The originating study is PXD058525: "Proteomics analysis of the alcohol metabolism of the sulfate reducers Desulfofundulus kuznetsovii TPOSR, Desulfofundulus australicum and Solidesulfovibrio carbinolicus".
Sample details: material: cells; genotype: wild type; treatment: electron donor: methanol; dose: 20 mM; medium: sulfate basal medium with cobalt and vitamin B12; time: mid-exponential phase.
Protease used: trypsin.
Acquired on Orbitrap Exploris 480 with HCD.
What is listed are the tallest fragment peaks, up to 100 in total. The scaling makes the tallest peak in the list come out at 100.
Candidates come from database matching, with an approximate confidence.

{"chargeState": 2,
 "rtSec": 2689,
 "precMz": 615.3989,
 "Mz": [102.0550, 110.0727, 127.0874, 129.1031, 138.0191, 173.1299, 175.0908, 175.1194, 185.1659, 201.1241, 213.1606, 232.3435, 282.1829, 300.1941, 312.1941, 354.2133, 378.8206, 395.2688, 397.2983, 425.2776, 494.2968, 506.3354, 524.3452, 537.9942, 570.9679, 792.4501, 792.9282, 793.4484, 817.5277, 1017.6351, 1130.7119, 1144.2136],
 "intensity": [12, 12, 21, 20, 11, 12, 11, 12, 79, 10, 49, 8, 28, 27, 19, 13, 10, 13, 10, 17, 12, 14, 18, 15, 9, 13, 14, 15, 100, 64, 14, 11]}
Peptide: VISIPTLIVFK - 0.99
Error: +3.0 ppm
Neutral mass: 1228.783 Da
Order not shown by the fragments: P5-L7, I8-K11
Marked peaks: y4 (506.3354); y7 (817.5277); y9 (1017.6351); y10 (1130.7119); b2 (213.1606); b3 (300.1941); y1-H2O (129.1031); b3-H2O (282.1829); b4-H2O (395.2688); a2 (185.1659); IS-CO internal (173.1299); IS internal (201.1241); IPT internal (312.1941); IPTL internal (425.2776); PTLIV internal (524.3452)